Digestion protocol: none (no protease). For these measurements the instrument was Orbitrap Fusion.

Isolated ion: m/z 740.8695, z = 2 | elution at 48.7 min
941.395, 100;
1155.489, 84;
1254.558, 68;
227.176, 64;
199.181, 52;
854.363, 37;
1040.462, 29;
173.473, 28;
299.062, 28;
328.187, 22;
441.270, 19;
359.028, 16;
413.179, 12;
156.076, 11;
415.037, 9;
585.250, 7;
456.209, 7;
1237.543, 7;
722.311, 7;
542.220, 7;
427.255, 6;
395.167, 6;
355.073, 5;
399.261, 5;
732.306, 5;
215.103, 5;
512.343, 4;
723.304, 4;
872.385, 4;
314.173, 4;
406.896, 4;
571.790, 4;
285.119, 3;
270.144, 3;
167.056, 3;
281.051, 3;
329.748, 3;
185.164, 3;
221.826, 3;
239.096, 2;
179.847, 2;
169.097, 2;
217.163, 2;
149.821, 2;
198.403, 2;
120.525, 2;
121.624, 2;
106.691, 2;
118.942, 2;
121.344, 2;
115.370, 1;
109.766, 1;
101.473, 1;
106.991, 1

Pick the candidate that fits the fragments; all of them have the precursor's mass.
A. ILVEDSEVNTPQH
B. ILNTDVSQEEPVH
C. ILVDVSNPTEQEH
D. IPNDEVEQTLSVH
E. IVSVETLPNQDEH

Select C (ILVDVSNPTEQEH).

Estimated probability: 0.99
Labelled peaks:
156.076	y1
199.181	a2
215.103	int. VD
227.176	b2
285.119	y2
314.173	int. VDV
328.187	int. LVD
395.167	y3-18
413.179	y3
427.255	int. LVDV
441.270	b4
456.209	int. PTEQ
542.220	y4
585.250	int. PTEQE
722.311	y6-18
854.363	y7
941.395	y8
1040.462	y9
1155.489	y10
1237.543	y11-17
1254.558	y11